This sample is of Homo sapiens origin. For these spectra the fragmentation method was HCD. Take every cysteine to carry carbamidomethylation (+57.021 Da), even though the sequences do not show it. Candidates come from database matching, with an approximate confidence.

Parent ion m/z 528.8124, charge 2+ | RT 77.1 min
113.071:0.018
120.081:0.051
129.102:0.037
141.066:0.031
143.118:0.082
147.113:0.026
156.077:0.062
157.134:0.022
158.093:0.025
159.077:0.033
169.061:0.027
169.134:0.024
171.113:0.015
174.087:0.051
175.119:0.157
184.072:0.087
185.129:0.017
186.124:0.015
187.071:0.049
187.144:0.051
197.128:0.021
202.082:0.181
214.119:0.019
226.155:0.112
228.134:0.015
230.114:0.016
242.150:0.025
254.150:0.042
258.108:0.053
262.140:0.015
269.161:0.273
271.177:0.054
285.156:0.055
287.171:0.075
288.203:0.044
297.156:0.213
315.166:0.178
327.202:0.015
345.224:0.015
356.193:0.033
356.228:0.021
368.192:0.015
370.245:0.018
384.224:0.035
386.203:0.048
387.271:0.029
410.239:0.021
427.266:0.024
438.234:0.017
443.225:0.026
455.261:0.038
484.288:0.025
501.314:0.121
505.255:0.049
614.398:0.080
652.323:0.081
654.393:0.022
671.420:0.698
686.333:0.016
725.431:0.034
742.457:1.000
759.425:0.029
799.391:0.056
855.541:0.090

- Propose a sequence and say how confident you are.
  (+43.01)-GTIAGLNVLR
Estimated confidence: 99%

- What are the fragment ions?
  175.119	y1 +R
288.203	y2 +L
387.271	y3 +V
501.314	y4 +N
614.398	y5 +L
671.420	y6 +G
742.457	y7 +A
855.541	y8 +I
202.082	b2 +(+43.01)-GT
315.166	b3 +I
386.203	b4 +A
443.225	b5 +G
158.093	y1-NH3
271.177	y2-NH3
370.245	y3-NH3
484.288	y4-NH3
654.393	y6-NH3
725.431	y7-NH3
184.072	b2-H2O
297.156	b3-H2O
368.192	b4-H2O
174.087	a2
287.171	a3
143.118	int(GL-CO)
157.134	int(IA-CO)
171.113	int(GL)
185.129	int(IA)
186.124	int(NV-CO)
214.119	int(NV)
228.134	int(LN)
242.150	int(IAG)
285.156	int(GLN)
327.202	int(LNV)
356.193	int(AGLN)
384.224	int(GLNV)